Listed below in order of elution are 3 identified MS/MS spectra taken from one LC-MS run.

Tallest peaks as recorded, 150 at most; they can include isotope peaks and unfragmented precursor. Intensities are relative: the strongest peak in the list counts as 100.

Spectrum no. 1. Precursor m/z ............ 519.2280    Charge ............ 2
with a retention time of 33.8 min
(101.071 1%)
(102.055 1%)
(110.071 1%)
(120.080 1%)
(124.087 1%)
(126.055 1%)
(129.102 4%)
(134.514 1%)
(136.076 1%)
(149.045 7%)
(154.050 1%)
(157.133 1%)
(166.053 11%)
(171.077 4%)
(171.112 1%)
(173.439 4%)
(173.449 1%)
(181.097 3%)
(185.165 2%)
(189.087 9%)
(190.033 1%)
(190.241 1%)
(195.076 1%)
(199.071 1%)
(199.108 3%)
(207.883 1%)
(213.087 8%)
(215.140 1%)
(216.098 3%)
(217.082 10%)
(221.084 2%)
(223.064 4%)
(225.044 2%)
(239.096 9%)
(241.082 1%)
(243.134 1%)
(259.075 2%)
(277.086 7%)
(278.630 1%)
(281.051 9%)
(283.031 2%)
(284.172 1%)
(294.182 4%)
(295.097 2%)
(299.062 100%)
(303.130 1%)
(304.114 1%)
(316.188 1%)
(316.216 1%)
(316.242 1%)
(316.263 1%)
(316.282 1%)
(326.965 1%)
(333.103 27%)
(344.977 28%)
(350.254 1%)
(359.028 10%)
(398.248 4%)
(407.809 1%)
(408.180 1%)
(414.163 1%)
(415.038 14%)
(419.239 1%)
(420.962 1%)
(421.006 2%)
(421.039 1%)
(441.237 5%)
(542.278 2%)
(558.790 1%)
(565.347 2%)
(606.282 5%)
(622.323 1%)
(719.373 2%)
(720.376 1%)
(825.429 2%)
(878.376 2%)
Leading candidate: SESQPTLEM[Oxidation], good, 90%
Peaks accounted for: 101.071 -> imm(Q), 102.055 -> imm(E), 166.053 -> y1, 189.087 -> a2, 199.071 -> b2-H2O, 217.082 -> b2, 277.086 -> y2-H2O, 295.097 -> y2, 304.114 -> b3, 408.180 -> y3, 414.163 -> b4-H2O, 606.282 -> y5

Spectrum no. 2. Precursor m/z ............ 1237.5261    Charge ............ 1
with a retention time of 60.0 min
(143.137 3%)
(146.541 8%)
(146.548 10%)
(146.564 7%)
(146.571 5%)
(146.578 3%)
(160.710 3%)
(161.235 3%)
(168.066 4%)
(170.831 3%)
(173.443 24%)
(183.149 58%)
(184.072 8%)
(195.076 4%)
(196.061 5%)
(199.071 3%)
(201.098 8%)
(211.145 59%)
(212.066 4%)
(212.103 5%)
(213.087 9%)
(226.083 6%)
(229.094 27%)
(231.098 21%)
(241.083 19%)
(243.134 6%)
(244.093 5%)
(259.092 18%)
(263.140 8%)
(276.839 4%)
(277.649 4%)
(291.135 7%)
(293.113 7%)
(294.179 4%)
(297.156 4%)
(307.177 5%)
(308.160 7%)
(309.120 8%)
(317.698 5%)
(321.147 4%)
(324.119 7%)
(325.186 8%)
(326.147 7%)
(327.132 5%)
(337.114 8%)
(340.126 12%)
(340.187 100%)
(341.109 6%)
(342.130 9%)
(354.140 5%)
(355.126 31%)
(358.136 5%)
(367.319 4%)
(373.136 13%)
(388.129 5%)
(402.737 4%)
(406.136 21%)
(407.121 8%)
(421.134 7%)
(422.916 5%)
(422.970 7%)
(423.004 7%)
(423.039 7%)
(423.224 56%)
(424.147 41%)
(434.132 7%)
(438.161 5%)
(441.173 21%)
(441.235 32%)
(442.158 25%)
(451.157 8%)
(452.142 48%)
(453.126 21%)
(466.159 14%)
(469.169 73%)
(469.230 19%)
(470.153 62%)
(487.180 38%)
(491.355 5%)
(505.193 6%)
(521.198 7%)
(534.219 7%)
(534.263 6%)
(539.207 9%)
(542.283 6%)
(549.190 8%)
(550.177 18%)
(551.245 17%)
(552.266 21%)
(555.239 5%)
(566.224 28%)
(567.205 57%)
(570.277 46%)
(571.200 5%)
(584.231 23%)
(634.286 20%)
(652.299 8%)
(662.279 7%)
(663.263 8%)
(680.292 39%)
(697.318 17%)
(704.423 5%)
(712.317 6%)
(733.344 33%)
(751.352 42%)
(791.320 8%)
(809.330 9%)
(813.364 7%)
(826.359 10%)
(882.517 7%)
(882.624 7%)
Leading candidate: EENNPLETEY, firm, 99%
Peaks accounted for: 231.098 -> a2, 259.092 -> b2, 293.113 -> y2-H2O, 325.186 -> int NPL, 326.147 -> int NNP, 340.126 -> int ENN-H2O, 340.187 -> int PLE, 358.136 -> int ENN, 373.136 -> b3, 441.235 -> int PLET, 487.180 -> b4, 566.224 -> b5-H2O, 567.205 -> b5-NH3, 570.277 -> int PLETE, 584.231 -> b5, 680.292 -> b6-NH3, 697.318 -> b6, 733.344 -> y6-H2O, 751.352 -> y6, 809.330 -> b7-NH3, 826.359 -> b7

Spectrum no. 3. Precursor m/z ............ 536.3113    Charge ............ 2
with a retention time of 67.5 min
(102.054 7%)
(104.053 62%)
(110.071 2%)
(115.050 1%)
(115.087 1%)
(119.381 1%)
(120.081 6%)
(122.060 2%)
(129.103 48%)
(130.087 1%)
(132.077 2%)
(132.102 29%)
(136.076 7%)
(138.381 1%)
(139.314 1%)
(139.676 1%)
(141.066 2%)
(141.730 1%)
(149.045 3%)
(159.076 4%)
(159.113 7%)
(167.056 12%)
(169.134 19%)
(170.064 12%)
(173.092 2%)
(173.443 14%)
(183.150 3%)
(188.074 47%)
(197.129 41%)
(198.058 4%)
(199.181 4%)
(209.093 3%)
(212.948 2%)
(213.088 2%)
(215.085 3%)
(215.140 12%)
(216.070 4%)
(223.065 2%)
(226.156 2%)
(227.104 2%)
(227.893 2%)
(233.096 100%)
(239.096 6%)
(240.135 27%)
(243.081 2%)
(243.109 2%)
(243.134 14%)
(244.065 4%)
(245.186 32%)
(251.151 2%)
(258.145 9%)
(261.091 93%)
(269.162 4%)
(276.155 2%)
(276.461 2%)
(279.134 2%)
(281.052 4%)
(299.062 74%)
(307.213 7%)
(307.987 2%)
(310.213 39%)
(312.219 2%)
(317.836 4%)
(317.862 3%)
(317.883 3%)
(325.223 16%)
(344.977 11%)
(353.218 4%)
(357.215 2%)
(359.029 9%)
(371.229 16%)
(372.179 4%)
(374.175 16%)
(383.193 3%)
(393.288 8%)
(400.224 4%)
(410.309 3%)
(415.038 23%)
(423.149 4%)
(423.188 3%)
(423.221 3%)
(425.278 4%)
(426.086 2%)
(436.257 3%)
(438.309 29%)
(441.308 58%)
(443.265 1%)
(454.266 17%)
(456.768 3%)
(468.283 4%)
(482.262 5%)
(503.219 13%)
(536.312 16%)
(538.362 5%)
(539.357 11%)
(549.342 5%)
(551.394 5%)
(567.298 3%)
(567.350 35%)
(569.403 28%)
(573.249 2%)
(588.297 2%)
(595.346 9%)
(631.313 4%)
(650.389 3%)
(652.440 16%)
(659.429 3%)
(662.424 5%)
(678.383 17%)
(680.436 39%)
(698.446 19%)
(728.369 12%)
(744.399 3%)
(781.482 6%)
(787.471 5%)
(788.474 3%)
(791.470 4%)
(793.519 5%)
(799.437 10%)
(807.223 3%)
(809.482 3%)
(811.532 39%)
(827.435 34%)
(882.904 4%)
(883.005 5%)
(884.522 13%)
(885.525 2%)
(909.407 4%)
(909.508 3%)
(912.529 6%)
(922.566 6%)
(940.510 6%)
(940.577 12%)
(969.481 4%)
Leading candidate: MELEKPVLI, firm, 99%
Peaks accounted for: 102.054 -> imm(E), 104.053 -> imm(M), 132.102 -> y1, 169.134 -> int PV-CO, 197.129 -> int PV, 215.140 -> int EL-CO, 226.156 -> int KP, 233.096 -> a2, 240.135 -> int EK-H2O, 243.081 -> b2-H2O, 243.134 -> int EL, 245.186 -> y2, 258.145 -> int EK, 261.091 -> b2, 310.213 -> int PVL, 325.223 -> int KPV, 353.218 -> int LEK-H2O, 371.229 -> int LEK, 372.179 -> int ELE, 374.175 -> b3, 438.309 -> int KPVL, 441.308 -> y4, 454.266 -> int EKPV, 468.283 -> int LEKP, 503.219 -> b4, 536.312 -> p++, 569.403 -> y5, 631.313 -> b5, 680.436 -> y6-H2O, 698.446 -> y6, 728.369 -> b6, 793.519 -> y7-H2O, 799.437 -> a7, 811.532 -> y7, 827.435 -> b7, 912.529 -> a8, 922.566 -> y8-H2O, 940.510 -> b8, 940.577 -> y8

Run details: Sample: Homo sapiens. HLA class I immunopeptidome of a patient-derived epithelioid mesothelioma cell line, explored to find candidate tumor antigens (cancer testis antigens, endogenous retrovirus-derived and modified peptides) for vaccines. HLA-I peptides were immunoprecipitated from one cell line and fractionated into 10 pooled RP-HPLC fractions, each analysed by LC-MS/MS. Peptides analyzed as is, no protease digest. The instrument was Orbitrap Fusion.